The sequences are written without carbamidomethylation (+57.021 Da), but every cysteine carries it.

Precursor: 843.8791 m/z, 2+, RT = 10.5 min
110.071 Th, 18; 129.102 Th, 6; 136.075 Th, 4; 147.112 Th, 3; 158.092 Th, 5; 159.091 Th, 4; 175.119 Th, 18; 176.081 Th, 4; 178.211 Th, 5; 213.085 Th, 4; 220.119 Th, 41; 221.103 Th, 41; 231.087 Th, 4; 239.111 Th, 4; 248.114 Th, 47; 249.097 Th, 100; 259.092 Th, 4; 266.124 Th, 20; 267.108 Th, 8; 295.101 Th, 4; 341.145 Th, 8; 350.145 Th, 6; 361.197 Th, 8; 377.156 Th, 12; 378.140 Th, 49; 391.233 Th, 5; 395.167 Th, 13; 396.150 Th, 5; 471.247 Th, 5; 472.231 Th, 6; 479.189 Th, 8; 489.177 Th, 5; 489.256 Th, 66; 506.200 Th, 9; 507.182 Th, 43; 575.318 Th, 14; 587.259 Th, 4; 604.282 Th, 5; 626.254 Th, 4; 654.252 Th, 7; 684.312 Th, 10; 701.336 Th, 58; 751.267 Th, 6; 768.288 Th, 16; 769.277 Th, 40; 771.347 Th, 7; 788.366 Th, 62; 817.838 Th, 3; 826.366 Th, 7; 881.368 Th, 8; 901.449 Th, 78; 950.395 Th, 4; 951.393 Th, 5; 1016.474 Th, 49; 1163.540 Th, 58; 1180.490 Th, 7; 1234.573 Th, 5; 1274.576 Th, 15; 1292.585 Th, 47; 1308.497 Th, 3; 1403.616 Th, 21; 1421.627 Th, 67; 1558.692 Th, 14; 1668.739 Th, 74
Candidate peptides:
1. QHEEFDLSPDQWR | 0.99
Bonds covered: 12 of 12
Fragment annotation: {"y1": 175.119, "y2": 361.197, "y3": 489.256, "y4": 604.282, "y5": 701.336, "y6": 788.366, "y7": 901.449, "y8": 1016.474, "y9": 1163.540, "y10": 1292.585, "y11": 1421.627, "y12": 1558.692, "b2": 266.124, "b3": 395.167, "y1-NH3": 158.092, "y3-H2O": 471.247, "y3-NH3": 472.231, "y4-NH3": 587.259, "y5-NH3": 684.312, "y10-H2O": 1274.576, "y11-H2O": 1403.616, "b2-H2O": 248.114, "b2-NH3": 249.097, "b3-H2O": 377.156, "b3-NH3": 378.140, "b4-H2O": 506.200, "b4-NH3": 507.182, "b5-NH3": 654.252, "b6-H2O": 768.288, "b6-NH3": 769.277, "b7-H2O": 881.368, "b10-H2O": 1180.490, "int(PD)": 213.085, "int(HE-CO)": 239.111, "int(EE)": 259.092, "int(HE)": 267.108, "int(PDQ)": 341.145, "int(HEE)": 396.150, "imm(H)": 110.071, "imm(W)": 159.091}

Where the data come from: Digestion protease: trypsin. Acquisition instrument: Orbitrap Fusion Lumos.